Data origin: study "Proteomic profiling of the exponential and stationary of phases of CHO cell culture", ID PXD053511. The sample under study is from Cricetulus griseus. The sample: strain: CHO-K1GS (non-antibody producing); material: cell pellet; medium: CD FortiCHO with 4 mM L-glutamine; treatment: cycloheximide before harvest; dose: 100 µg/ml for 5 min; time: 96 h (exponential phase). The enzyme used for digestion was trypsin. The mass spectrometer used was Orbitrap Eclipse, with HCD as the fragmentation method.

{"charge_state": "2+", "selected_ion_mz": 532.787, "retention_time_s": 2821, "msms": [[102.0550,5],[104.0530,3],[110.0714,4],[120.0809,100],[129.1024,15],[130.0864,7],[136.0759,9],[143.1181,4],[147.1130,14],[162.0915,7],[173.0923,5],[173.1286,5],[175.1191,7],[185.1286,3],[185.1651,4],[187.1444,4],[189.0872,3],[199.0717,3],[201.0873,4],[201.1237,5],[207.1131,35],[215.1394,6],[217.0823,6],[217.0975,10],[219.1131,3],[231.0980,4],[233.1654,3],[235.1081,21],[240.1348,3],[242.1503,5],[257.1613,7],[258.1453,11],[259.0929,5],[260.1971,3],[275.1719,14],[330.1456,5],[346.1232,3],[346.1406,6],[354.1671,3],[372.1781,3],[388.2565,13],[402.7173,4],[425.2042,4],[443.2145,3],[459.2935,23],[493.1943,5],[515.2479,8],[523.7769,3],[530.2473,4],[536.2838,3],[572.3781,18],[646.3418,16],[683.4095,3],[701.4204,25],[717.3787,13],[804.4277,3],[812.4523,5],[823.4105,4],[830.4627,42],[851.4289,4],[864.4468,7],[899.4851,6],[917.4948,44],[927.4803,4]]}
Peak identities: 102.06 E immonium, 120.08 F immonium, 129.10 y1-H2O, 130.09 y1-NH3, 147.11 y1, 185.13 internal-IA, 189.09 internal-SE-CO, 199.07 internal-SE-H2O, 207.11 a2, 217.08 internal-SE, 217.10 b2-H2O, 231.10 internal-EE-CO, 235.11 b2, 242.15 internal-LQ, 257.16 y2-H2O, 258.15 y2-NH3, 259.09 internal-EE, 275.17 y2, 346.12 internal-SEE, 346.14 b3-H2O, 354.17 internal-EEI-H2O, 372.18 internal-EEI, 388.26 y3, 443.21 internal-EEIA, 459.29 y4, 493.19 b4, 523.78 precursor-H2O++, 572.38 y5, 683.41 y6-H2O, 701.42 y6, 812.45 y7-H2O, 830.46 y7, 899.49 y8-H2O, 917.49 y8
Suggested sequence: FSEEIALQK (firm, 99%)
Modifications: none
Elemental formula: C48H77N11O16
Theoretical neutral mass: 1063.5550 Da
Share of listed intensity explained: 75%
Bond coverage: 8 of 8
Observed mass: 1063.559 Da
Residues the ladder does not order: none